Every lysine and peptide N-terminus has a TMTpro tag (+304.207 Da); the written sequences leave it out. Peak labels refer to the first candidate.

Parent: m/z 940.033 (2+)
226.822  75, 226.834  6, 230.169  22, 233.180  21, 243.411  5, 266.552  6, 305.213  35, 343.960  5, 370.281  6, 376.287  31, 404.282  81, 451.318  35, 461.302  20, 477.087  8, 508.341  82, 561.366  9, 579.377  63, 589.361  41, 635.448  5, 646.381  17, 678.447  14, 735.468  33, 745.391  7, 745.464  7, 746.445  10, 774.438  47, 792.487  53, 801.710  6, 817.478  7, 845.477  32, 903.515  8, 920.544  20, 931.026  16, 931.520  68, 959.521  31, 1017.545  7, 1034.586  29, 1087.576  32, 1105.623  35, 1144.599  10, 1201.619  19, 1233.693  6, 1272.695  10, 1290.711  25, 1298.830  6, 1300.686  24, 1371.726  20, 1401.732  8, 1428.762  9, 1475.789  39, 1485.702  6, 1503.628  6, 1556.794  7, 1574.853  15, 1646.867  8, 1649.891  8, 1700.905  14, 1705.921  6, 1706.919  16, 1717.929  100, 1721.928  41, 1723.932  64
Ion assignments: y2 (508.341) | b1 (404.282) | precursor-NH3++ (931.520) | y3 (579.377) | y6 (792.487) | b5 (774.438) | b3 (589.361) | y13 (1475.789) | y1 (451.318) | y9 (1105.623) | intact tag (305.213) | y5 (735.468) | b6 (845.477) | b8 (1087.576) | a1 (376.287) | b7 (959.521) | y8 (1034.586) | y11 (1290.711) | b11 (1300.686) | b2 (461.302) | y7 (920.544) | b12 (1371.726) | b10 (1201.619) | b4 (646.381) | precursor-H2O++ (931.026) | y4 (678.447) | a11 (1272.695) | a5 (746.445) | b9 (1144.599) | b13 (1428.762) | a3 (561.366) | y12-NH3 (1401.732) | y7-NH3 (903.515) | a6 (817.478) | y10 (1233.693)
Peptide call: VGQGQANQGGVAGK
Confidence: almost certain, 99%
Formula: C67[13C]14H137N21[15N]4O25; Bond coverage: 13 of 13; Order not shown by the fragments: none

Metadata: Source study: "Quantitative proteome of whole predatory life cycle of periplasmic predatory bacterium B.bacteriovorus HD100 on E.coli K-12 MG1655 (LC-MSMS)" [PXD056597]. Sample origin: Bdellovibrio bacteriovorus HD100. Recorded for this sample: strain: HD100 and K-12 MG1655; material: cell pellet; genotype: wild type; medium: Ca/HEPES buffer. Proteins were subjected to digestion with trypsin. MS/MS acquired on Orbitrap Fusion Lumos.